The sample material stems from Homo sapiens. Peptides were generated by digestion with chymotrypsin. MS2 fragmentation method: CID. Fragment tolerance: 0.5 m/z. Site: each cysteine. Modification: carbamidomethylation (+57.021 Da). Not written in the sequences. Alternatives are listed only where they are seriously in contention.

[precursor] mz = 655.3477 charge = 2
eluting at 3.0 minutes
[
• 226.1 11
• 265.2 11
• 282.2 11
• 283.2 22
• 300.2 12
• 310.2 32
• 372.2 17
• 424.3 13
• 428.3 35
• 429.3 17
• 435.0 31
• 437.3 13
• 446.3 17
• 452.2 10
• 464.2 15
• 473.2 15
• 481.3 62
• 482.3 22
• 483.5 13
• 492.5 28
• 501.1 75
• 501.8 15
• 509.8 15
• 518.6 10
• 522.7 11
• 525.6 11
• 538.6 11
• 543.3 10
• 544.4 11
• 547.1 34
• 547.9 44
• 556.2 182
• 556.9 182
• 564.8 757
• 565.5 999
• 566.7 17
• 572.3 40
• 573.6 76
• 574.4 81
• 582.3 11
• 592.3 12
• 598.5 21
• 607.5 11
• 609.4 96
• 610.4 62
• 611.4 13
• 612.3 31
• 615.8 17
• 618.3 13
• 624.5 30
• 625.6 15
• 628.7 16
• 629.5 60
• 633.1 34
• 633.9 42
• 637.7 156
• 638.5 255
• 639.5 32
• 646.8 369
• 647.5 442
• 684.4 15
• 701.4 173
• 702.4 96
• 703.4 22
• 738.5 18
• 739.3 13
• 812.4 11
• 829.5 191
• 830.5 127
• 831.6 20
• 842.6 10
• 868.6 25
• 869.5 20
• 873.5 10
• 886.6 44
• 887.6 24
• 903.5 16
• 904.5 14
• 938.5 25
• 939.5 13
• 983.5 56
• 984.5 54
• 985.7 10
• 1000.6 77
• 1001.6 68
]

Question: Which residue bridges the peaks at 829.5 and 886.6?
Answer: The step is 57.1; glycine (G) has residue mass 57.0 and matches it.

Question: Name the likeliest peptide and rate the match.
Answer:
1. NTRTVEKGNKY, 99%

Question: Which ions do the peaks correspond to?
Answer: 310.2 -> y2 | 481.3 -> y4 | 482.3 -> y4 iso1 | 547.9 -> y9^2 | 564.8 -> b10^2 | 572.3 -> b5 | 598.5 -> y10^2 | 609.4 -> y5 | 646.8 -> precursor-H2O^2 | 701.4 -> b6 | 702.4 -> b6 iso1 | 829.5 -> b7 | 830.5 -> b7 iso1 | 868.6 -> b8-H2O | 886.6 -> b8 | 887.6 -> b8 iso1 | 938.5 -> y8 | 939.5 -> y8 iso1 | 983.5 -> b9-NH3 | 1000.6 -> b9

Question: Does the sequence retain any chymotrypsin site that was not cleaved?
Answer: None were missed.